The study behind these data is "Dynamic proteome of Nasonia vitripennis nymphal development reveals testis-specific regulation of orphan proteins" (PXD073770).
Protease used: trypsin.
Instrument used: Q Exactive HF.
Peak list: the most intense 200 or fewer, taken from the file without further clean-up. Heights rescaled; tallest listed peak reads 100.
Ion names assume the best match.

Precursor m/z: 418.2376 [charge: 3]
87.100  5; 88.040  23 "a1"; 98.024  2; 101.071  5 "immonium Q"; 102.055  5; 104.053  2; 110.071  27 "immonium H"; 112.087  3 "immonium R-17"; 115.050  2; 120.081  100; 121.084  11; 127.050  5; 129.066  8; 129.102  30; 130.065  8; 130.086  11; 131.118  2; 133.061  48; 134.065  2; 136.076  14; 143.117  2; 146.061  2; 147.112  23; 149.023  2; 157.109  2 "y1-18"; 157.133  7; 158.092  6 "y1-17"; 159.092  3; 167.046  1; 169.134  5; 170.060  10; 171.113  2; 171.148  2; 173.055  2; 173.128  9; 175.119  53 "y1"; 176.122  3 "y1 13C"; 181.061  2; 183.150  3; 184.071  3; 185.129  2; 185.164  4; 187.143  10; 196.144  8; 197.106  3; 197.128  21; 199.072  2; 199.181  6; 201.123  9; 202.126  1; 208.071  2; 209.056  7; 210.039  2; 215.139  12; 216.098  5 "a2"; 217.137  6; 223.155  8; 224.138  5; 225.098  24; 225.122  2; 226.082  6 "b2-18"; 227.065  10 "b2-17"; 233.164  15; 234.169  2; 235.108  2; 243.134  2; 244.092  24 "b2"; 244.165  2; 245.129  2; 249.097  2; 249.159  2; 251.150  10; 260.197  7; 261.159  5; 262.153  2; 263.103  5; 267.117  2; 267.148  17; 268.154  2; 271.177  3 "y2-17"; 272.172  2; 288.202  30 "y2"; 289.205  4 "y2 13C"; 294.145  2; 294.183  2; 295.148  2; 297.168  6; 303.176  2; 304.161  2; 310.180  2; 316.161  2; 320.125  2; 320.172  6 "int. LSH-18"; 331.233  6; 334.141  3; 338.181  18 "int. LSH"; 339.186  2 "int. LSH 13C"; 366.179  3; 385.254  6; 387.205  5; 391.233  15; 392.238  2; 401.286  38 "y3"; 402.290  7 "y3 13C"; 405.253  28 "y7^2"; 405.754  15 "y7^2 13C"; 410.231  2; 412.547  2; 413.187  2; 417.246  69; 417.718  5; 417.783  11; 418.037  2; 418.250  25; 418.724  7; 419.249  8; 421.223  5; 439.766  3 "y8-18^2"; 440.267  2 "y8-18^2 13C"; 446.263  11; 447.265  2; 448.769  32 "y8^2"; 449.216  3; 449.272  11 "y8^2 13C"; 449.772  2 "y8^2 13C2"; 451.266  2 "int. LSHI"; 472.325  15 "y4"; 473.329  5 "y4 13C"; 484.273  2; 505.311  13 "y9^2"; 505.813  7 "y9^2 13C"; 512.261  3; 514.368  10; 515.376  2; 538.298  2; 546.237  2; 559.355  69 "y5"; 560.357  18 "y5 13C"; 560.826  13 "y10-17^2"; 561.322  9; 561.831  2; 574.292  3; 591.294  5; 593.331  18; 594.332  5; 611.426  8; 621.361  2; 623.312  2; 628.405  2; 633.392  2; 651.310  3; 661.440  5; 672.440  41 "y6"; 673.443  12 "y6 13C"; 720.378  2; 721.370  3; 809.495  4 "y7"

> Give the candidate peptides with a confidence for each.
1. DQLSHISALLR, 99%

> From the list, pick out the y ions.
y1, y2, y3, y4, y5, y6, y7, y8 and y9.

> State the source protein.
Dolichyl-diphosphooligosaccharide--protein glycosyltransferase subunit 1 (100116460, A0A7M7J4Z7), residues 71 to 81.

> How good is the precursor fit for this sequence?
The error is -2.0 ppm, given a calculated m/z of 418.2385.